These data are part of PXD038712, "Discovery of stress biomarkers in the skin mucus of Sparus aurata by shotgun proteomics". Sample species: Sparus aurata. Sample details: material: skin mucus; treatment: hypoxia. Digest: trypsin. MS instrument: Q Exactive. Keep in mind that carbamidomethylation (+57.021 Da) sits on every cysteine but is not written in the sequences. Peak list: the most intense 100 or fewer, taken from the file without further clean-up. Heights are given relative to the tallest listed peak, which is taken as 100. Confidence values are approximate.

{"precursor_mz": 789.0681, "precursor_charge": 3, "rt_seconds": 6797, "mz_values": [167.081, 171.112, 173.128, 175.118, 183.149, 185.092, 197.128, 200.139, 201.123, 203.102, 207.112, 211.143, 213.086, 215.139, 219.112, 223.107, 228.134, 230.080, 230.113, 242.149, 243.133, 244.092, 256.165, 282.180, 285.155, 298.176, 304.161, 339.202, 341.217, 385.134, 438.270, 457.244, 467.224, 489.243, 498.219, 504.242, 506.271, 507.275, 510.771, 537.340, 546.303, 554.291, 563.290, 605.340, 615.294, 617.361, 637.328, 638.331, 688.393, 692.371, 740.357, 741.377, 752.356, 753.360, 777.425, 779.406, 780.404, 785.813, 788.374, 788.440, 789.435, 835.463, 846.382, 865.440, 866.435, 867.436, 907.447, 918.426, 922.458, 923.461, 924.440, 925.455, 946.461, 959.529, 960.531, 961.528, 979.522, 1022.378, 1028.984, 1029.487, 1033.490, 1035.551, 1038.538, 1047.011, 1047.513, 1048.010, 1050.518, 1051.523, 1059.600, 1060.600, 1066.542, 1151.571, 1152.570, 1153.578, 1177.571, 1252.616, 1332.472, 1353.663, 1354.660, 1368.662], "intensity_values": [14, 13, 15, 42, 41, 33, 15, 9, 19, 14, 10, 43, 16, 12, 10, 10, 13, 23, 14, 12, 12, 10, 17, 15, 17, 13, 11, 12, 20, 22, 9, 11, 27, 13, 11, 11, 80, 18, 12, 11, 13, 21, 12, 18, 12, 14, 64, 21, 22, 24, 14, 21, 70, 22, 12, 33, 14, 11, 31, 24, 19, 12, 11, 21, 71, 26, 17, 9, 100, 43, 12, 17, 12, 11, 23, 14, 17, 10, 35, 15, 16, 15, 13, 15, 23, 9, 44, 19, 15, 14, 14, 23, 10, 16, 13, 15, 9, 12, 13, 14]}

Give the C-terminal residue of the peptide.
Arginine (R).

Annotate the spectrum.
b2-H2O at 167.08, y1 at 175.12, b2 at 185.09, b3 at 298.18, y4-NH3 at 489.24, y4 at 506.27, y4 iso1 at 507.28, y5 at 605.34, y6 at 692.37, b8 at 741.38, y7 at 779.41, y7 iso1 at 780.40, y8 at 866.44, y8 iso1 at 867.44, b10-H2O at 907.45, b10 at 925.46, y9 at 979.52, b11 at 1038.54, y10 at 1066.54, y11 at 1153.58, b15-H2O at 1368.66

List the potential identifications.
SPLPSATSPSLSSSSLSSSVPSFR
Posterior probability: 0.99

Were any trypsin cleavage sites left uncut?
No site was missed.

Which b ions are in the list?
b2, b3, b8, b10 and b11.

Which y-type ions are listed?
y1, y4, y5, y6, y7, y8, y9, y10 and y11.

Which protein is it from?
SLIT-ROBO Rho GTPase-activating protein 2 (SRGAP2C, A0A671UXZ9), residues 1049 to 1072.